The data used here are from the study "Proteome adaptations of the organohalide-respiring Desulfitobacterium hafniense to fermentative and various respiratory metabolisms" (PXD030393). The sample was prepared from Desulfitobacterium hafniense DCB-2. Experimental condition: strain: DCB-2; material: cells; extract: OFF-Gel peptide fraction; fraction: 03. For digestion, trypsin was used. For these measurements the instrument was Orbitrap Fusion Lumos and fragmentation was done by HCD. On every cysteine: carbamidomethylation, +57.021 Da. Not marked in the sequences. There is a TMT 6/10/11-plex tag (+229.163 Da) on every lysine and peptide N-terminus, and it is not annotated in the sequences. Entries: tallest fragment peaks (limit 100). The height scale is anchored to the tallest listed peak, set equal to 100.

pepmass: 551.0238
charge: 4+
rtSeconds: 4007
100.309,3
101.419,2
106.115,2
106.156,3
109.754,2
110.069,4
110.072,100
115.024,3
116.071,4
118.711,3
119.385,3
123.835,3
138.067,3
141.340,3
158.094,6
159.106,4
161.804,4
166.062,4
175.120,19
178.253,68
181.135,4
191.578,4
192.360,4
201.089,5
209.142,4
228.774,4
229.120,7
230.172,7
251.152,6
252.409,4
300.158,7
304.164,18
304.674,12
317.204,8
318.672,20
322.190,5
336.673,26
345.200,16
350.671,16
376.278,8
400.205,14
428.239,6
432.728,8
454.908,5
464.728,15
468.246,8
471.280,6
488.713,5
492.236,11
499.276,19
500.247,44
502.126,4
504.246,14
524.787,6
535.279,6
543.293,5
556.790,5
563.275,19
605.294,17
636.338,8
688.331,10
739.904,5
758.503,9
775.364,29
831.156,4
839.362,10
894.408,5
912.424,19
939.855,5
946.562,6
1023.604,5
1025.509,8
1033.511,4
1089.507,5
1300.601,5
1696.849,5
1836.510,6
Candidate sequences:
  DM(+15.99)AHVEAIIHSM(+15.99)TAEER	0.99
PTMs: oxidation on M2 and oxidation on M12
Chemical formula: C88[13C]4H150N25[15N]O32S2
Monoisotopic mass: 2200.0455 Da
Matched intensity: 61%
Bond coverage: 14 of 16
Neutral mass: 2200.066 Da
Labelled peaks: Imm-H (110.072), y1-NH3 (158.094), y1 (175.120), internal EA (201.089), internal VE (229.120), tag ion (230.172), internal IH (251.152), internal VEA (300.158), y2 (304.164), a1 (317.204), b1 (345.200), b4(2+) (350.671), b5(2+) (400.205), b2-CH4SO (428.239), b10(3+) (454.908), b6(2+) (464.728), y8(2+) (488.713), b2 (492.236), b3-CH4SO (499.276), b7(2+) (500.247), y4 (504.246), a3 (535.279), b8(2+) (556.790), b3 (563.275), y5 (605.294), b4-CH4SO (636.338), y6-CH4SO (688.331), y7-CH4SO (775.364), y7 (839.362), y8-CH4SO (912.424), y9-CH4SO (1025.509), y9 (1089.507)